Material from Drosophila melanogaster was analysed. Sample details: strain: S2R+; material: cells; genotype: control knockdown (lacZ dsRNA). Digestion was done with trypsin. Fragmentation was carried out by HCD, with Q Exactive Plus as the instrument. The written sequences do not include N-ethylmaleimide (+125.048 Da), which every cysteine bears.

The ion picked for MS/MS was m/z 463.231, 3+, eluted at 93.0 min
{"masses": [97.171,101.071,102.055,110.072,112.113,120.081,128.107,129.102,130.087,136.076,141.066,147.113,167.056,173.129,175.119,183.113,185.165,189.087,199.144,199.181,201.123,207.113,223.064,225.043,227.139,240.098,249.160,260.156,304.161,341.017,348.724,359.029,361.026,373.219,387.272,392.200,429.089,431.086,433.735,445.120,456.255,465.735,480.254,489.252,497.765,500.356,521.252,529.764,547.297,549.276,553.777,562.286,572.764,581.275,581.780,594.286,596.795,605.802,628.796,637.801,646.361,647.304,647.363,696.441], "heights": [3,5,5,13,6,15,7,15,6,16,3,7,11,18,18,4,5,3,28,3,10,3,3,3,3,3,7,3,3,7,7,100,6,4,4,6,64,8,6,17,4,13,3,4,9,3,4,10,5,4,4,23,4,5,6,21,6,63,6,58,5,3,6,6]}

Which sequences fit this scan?
- ISEQFSAM[Oxidation]FRR: 0.99

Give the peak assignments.
605.802 y10-CH4SO++, 637.801 y10++, 562.286 y9-CH4SO++, 594.286 y9++, 175.119 y1+, 173.129 a2+, 120.081 imm. F, 465.735 y7++, 529.764 y8++, 201.123 b2+, 497.765 y8-CH4SO++, 392.200 y6++, 628.796 y10-H2O++, 433.735 y7-CH4SO++, 102.055 imm. E, 101.071 imm. Q, 183.113 b2-H2O+, 521.252 y8-NH3++

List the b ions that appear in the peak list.
b2.

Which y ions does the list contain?
y1, y6, y7, y8, y9 and y10.

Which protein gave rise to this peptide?
Tubulin beta-3 chain (betaTub60D, P08841), residues 387 to 397.